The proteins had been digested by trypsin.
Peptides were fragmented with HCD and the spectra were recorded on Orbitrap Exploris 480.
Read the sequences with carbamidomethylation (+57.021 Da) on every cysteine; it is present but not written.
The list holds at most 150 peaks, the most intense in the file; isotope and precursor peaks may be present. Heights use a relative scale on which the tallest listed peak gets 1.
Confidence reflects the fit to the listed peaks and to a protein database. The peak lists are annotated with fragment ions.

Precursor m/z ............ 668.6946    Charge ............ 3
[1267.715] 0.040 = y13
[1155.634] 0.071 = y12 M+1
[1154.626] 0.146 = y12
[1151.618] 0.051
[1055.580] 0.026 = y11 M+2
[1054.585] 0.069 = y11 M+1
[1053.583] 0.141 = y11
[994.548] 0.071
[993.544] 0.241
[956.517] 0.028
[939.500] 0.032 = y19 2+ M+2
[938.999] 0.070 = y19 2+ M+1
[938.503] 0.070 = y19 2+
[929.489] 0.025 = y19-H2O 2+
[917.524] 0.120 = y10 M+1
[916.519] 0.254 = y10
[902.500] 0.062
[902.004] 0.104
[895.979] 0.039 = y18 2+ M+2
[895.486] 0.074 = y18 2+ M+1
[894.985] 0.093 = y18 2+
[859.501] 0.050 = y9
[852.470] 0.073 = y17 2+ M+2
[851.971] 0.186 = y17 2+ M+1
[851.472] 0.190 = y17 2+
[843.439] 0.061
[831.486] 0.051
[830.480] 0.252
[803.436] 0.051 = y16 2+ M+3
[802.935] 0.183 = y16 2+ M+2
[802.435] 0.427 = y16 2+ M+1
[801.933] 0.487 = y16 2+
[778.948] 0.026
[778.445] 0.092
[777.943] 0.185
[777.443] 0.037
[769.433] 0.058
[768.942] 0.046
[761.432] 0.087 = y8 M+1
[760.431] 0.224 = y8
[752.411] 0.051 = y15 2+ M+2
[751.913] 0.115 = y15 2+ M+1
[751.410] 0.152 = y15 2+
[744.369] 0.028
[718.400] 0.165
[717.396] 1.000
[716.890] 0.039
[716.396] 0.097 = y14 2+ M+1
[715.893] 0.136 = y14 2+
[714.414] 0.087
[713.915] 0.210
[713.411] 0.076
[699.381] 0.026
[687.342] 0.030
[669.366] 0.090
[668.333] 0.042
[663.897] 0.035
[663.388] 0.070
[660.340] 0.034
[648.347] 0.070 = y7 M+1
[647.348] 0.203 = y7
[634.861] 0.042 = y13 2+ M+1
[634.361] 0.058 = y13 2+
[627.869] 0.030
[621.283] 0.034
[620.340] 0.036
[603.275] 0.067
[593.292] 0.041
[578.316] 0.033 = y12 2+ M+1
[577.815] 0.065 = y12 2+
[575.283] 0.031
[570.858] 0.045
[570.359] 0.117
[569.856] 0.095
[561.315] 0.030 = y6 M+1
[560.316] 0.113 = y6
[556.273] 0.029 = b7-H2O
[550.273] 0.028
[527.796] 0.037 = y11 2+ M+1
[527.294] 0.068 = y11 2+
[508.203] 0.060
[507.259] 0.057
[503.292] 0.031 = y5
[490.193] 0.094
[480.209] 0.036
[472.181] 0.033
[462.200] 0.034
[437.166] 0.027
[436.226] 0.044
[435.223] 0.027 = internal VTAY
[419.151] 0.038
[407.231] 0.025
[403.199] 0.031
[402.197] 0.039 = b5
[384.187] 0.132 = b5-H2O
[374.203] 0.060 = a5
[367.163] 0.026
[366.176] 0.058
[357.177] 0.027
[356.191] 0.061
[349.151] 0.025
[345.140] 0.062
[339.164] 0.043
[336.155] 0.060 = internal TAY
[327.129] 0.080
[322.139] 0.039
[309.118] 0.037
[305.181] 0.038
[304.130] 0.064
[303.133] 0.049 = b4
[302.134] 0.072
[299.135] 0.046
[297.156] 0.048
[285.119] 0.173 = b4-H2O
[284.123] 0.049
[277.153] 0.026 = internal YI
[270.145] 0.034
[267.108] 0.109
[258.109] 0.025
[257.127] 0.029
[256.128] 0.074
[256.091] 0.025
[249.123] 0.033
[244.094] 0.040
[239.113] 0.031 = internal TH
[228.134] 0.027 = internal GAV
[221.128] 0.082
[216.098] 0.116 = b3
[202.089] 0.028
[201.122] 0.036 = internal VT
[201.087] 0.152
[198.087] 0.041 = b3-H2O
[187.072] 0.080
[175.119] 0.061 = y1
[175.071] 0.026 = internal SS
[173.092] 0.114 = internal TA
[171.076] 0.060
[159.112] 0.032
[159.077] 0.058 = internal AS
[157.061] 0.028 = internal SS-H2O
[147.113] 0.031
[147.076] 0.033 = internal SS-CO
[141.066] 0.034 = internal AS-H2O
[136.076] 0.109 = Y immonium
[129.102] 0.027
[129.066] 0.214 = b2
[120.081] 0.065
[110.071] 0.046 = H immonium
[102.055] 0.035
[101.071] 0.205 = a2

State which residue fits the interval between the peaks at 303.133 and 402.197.
The gap amounts to 99.064; the matching residue is valine (V) at residue mass 99.068.

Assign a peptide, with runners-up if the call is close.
{"GASSVTAYITHGVLSGGAVTR": "90%"}

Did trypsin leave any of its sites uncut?
Missed sites: 0.

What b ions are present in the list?
b2, b3, b4 and b5.

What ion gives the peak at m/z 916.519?
m/z 916.519 corresponds to y10, i.e. the last 10 residues (GVLSGGAVTR), charge 1+.